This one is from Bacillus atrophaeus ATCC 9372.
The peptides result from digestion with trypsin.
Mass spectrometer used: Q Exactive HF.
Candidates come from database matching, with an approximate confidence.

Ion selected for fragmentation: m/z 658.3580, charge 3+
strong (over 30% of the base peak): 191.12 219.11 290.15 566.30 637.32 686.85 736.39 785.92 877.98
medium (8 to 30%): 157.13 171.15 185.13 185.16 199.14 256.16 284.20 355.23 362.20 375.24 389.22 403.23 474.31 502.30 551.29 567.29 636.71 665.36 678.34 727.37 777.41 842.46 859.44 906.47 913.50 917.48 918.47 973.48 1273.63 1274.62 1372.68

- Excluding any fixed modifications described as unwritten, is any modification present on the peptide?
  No reportable modification.

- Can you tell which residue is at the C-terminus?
  Lysine, i.e. K.

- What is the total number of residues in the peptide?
  Its length is 20 residues.

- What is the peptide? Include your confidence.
  1. FAALVVVGDKNGHVGFGTGK (99%)

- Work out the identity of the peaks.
  362.20 [y4+], 566.30 [y6+ +GF], 665.36 [y7+ +V], 859.44 [y9+ +GH], 973.48 [y10+ +N], 551.29 [y11++ +K], 1273.63 [y13+ +GD], 637.32 [y13++], 1372.68 [y14+ +V], 686.85 [y14++], 736.39 [y15++ +V], 785.92 [y16++ +V], 842.46 [y17++ +L], 877.98 [y18++ +A], 913.50 [y19++ +A], 219.11 [b2+ +FA], 290.15 [b3+ +A], 403.23 [b4+ +L], 502.30 [b5+ +V], 678.34 [y14-NH3++], 727.37 [y15-H2O++], 777.41 [y16-NH3++], 191.12 [a2+], 375.24 [a4+], 474.31 [a5+], 157.13 [int(AL-CO)], 171.15 [int(VV-CO)], 185.13 [int(AL)], 199.14 [int(VV)], 256.16 [int(AAL)], 284.20 [int(ALV)], 355.23 [int(AALV)]

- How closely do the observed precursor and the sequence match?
  By calculation the m/z is 658.3583, which means an error of -0.4 ppm.

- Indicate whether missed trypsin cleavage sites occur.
  1 found, after K10.